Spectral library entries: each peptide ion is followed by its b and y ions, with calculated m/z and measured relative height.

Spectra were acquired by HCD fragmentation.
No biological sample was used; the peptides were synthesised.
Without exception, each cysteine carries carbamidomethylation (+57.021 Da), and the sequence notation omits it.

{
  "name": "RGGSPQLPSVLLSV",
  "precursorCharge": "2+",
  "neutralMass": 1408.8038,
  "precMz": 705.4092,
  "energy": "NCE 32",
  "ions": [[118.0863,4.5,"y1+"],[205.1183,38.5,"y2+"],[318.2024,6.2,"y3+"],[348.6930,19.8,"b7++"],[358.1833,3.6,"b4+"],[397.2194,12.1,"b8++"],[431.2864,1.4,"y4+"],[440.7354,10.0,"b9++"],[490.2696,19.2,"b10++"],[546.8116,20.2,"b11++"],[583.2947,23.7,"b6+"],[646.8697,1.6,"b13++"],[696.3787,100.0,"b7+"],[714.4396,6.6,"y7+"],[880.4636,17.4,"b9+"],[979.5320,81.5,"b10+"],[1092.6160,79.2,"b11+"],[1205.7001,19.6,"b12+"]]
}

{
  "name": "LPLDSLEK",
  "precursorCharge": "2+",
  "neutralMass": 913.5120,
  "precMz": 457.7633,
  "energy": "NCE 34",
  "ions": [[147.1128,18.0,"y1+"],[211.1441,16.2,"b2+"],[276.1554,7.0,"y2+"],[389.2395,2.7,"y3+"],[401.2213,100.0,"y7++"],[476.2715,12.5,"y4+"],[526.2871,4.3,"b5+"],[591.2985,32.8,"y5+"],[704.3825,44.3,"y6+"],[801.4352,33.9,"y7+"]]
}

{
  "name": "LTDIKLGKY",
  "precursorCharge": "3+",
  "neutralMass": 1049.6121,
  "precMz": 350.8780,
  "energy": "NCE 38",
  "ions": [[182.0812,72.6,"y1+"],[215.1390,9.2,"b2+"],[304.6920,9.2,"y5++"],[310.1761,62.5,"y2+"],[330.1660,16.4,"b3+"],[361.2340,5.2,"y6++"],[367.1976,94.7,"y3+"],[418.7475,3.9,"y7++"],[435.2764,2.5,"b8++"],[480.2816,78.9,"y4+"],[571.3450,16.3,"b5+"],[608.3766,100.0,"y5+"],[721.4607,21.4,"y6+"],[836.4876,9.0,"y7+"]]
}

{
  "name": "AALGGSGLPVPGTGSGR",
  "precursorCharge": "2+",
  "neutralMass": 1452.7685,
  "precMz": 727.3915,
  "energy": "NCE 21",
  "ions": [[232.1404,2.0,"y2+"],[256.1656,2.1,"b3+"],[313.1870,1.3,"b4+"],[370.2085,1.9,"b5+"],[376.1939,2.5,"y4+"],[457.2405,3.8,"b6+"],[514.2620,9.5,"b7+"],[534.2631,1.2,"y6+"],[599.8124,5.5,"y14++"],[627.3461,39.9,"b8+"],[631.3158,64.3,"y7+"],[656.3544,10.2,"y15++"],[724.3988,1.8,"b9+"],[730.3842,2.9,"y8+"],[823.4672,31.2,"b10+"],[827.4370,100.0,"y9+"],[940.5211,3.3,"y10+"],[997.5425,9.3,"y11+"],[1084.5746,3.3,"y12+"],[1141.5961,2.9,"y13+"],[1198.6174,3.8,"y14+"]]
}

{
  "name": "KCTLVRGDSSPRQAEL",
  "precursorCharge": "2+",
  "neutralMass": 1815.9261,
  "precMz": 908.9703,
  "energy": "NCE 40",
  "ions": [[132.1019,10.1,"y1+"],[289.1329,23.0,"b2+"],[390.1806,9.2,"b3+"],[616.3413,8.5,"y5+"],[679.3539,34.4,"b12++"],[713.3940,35.9,"y6+"],[714.3837,19.8,"y13++"],[758.4341,9.0,"b6+"],[764.9075,11.8,"y14++"],[800.4261,14.1,"y7+"],[843.4230,27.9,"b15++"],[887.4581,100.0,"y8+"],[930.4825,69.6,"b8+"],[1002.4850,9.2,"y9+"],[1059.5065,38.5,"y10+"],[1104.5466,15.6,"b10+"]]
}

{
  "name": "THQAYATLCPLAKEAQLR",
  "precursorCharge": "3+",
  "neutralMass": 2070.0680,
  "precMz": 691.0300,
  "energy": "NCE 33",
  "ions": [[175.1190,37.1,"y1+"],[239.1139,99.0,"b2+"],[367.1725,34.4,"b3+"],[408.2403,7.6,"y7++"],[438.2096,14.8,"b4+"],[487.2987,20.0,"y4+"],[513.3087,29.7,"y9++"],[593.3240,16.9,"y10++"],[601.2729,11.2,"b5+"],[616.3413,33.5,"y5+"],[649.8661,5.8,"y11++"],[672.3100,14.7,"b6+"],[700.3900,11.6,"y12++"],[735.9085,11.0,"y13++"],[744.4363,35.3,"y6+"],[773.3577,17.6,"b7+"],[815.4734,51.8,"y7+"],[817.4402,16.0,"y14++"],[828.4141,5.5,"b15++"],[852.9587,19.3,"y15++"],[886.4418,13.0,"b8+"],[916.9880,15.6,"y16++"],[928.5574,18.1,"y8+"],[1025.6102,100.0,"y9+"],[1046.4724,5.8,"b9+"],[1185.6409,33.8,"y10+"],[1298.7250,15.1,"y11+"],[1399.7726,10.7,"y12+"],[1470.8097,5.5,"y13+"]]
}

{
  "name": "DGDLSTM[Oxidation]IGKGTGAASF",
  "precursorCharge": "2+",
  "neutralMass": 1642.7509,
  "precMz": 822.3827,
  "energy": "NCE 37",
  "ions": [[166.0863,49.5,"y1+"],[173.0557,24.6,"b2+"],[253.1183,46.0,"y2+"],[288.0826,100.0,"b3+"],[324.1554,2.1,"y3+"],[401.1667,7.6,"b4+"],[488.1987,6.8,"b5+"],[610.2831,2.9,"y7+"],[736.2818,3.6,"b7+"],[738.3781,5.5,"y8+"],[795.3995,18.4,"y9+"],[908.4836,6.9,"y10+"],[1055.5190,2.4,"y11+"]]
}

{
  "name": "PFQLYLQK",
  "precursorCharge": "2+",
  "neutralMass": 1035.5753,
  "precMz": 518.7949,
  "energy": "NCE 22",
  "ions": [[147.1128,18.8,"y1+"],[245.1284,67.9,"b2+"],[275.1714,12.4,"y2+"],[373.1870,44.9,"b3+"],[388.2554,17.3,"y3+"],[470.2686,10.4,"y7++"],[486.2711,19.6,"b4+"],[551.3188,28.0,"y4+"],[649.3344,16.8,"b5+"],[664.4028,48.9,"y5+"],[762.4185,12.7,"b6+"],[792.4614,100.0,"y6+"],[890.4771,13.6,"b7+"],[939.5298,43.5,"y7+"]]
}

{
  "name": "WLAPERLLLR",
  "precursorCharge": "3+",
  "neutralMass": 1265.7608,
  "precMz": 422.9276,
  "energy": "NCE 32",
  "ions": [[175.1190,27.3,"y1+"],[201.1472,0.7,"y3++"],[288.2030,4.0,"y2+"],[300.1707,3.0,"b2+"],[335.7398,8.9,"y5++"],[371.2078,0.7,"b3+"],[400.2610,2.4,"y6++"],[401.2871,4.7,"y3+"],[448.7874,34.2,"y7++"],[484.3060,82.7,"y8++"],[514.3712,4.3,"y4+"],[540.8480,100.0,"y9++"],[896.5676,0.9,"y7+"]]
}

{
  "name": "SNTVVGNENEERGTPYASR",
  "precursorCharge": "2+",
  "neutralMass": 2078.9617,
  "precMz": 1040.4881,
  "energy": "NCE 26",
  "ions": [[175.1190,33.0,"y1+"],[593.3042,53.3,"y5+"],[640.3049,81.2,"y11++"],[751.3734,44.9,"y7+"],[761.8477,36.1,"y13++"],[790.3584,42.4,"y14++"],[839.8926,38.1,"y15++"],[907.4744,54.0,"y8+"],[909.9163,56.3,"b17++"],[1036.5171,100.0,"y9+"],[1044.4592,46.8,"b10+"],[1329.6029,39.0,"b12+"],[1487.6721,55.3,"b14+"],[1747.7882,66.4,"b16+"],[1905.8573,59.0,"b18+"]]
}

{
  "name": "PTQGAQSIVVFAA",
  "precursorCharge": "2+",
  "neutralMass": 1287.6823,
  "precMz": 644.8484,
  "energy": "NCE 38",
  "ions": [[161.0921,73.9,"y2+"],[327.1663,42.3,"b3+"],[455.2249,27.0,"b5+"],[583.2834,55.6,"b6+"],[670.3155,55.3,"b7+"],[783.3995,94.4,"b8+"],[882.4680,100.0,"b9+"],[981.5364,23.4,"b10+"]]
}

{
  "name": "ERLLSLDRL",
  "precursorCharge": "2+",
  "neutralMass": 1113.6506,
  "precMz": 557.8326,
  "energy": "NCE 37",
  "ions": [[132.1019,9.9,"y1+"],[286.1510,24.2,"b2+"],[288.2030,77.5,"y2+"],[399.2350,7.0,"b3+"],[403.2299,15.1,"y3+"],[492.2853,70.8,"b8++"],[493.3113,53.2,"y8++"],[512.3191,19.0,"b4+"],[516.3140,11.5,"y4+"],[599.3511,29.2,"b5+"],[603.3461,76.1,"y5+"],[712.4352,25.9,"b6+"],[716.4301,83.5,"y6+"],[827.4622,100.0,"b7+"],[829.5142,66.6,"y7+"]]
}

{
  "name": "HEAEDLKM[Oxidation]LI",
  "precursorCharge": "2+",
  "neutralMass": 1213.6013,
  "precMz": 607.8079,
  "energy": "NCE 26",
  "ions": [[132.1019,1.8,"y1+"],[245.1860,13.1,"y2+"],[267.1088,50.2,"b2+"],[338.1459,6.5,"b3+"],[392.2214,19.8,"y3+"],[467.1885,5.3,"b4+"],[485.7186,22.2,"b8++"],[520.3163,8.8,"y4+"],[542.2606,100.0,"b9++"],[582.2155,29.5,"b5+"],[633.4004,16.2,"y5+"],[695.2995,32.1,"b6+"],[748.4274,3.7,"y6+"],[823.3945,64.9,"b7+"],[877.4699,4.4,"y7+"],[948.5070,31.0,"y8+"],[970.4299,8.0,"b8+"],[1077.5497,14.1,"y9+"]]
}